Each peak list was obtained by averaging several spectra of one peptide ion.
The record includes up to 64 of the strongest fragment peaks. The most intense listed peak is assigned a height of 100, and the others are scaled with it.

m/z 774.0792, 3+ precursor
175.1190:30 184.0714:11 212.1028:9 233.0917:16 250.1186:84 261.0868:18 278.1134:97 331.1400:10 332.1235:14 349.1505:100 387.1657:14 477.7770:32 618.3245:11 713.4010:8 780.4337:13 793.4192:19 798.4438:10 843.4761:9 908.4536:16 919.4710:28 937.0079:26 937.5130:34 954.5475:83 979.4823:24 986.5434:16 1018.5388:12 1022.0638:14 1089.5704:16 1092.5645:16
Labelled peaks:
175.1190  y1
250.1186  a2
261.0868  b2-17
278.1134  b2
331.1400  b3-18
332.1235  b3-17
349.1505  b3
477.7770  y9(2+)
937.0079  y17(2+)
937.5130  y9-17
954.5475  y9
986.5434  y18(2+)
1022.0638  y19(2+)
Putative IDs:
* NYAVGMLFLNKDPELAAAARR (confidence 90%)
Modifications: none; Share of listed intensity explained: 71%; Cleavages seen: 5 of 20; Source protein: Glutamate synthase [NADPH] large chain (gltB, P09831); Species: Escherichia coli

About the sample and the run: The sample was taken from Escherichia coli. Fragmentation: HCD.